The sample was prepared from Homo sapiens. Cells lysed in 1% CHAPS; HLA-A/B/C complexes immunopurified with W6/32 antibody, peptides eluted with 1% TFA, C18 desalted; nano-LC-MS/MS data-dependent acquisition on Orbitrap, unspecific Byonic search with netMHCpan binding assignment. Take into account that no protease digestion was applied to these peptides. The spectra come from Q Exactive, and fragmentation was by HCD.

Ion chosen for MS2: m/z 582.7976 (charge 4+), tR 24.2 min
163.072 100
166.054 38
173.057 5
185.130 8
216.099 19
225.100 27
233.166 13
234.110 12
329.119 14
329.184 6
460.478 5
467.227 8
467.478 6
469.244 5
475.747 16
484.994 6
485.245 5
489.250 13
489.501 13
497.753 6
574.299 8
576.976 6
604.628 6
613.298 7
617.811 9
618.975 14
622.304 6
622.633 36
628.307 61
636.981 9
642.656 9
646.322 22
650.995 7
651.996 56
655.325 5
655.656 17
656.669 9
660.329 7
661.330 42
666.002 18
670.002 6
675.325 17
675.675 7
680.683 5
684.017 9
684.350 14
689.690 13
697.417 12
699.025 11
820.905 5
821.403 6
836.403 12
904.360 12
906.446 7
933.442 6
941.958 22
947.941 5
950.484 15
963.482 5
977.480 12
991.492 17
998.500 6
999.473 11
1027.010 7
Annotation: {"y2": 163.072, "internal LA": 185.130, "y3-H2O": 216.099, "b2": 225.100, "y3": 234.110, "y4-H2O": 329.184, "b8(2+)": 475.747, "b15(3+)": 604.628, "b10(2+)": 617.811, "b16(3+)": 628.307, "b17(3+)": 661.330, "b11(2+)": 675.325, "b18(3+)": 699.025, "b13(2+)": 820.905, "b13(2+) iso1": 821.403, "b15(2+)": 906.446, "b16(2+)": 941.958, "b8": 950.484, "b17(2+)": 991.492}
Peptide matches:
#1 SHQKRTPDFHDKYGNAVLASG [high, 99%]
Chemical formula: C101H154N32O32
Precursor mass error: +8.8 ppm
Intensity explained: 44%
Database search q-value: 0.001
Protein match: Cytochrome c oxidase subunit 7B, mitochondrial (COX7B, P24311)
Position in protein: 25-45
Taxon: Homo sapiens
Measured neutral mass: 2327.161 Da
Residues the ladder does not order: S1-H2, Q3-D8, F9-H10, K12-Y13, G14-N15, S20-G21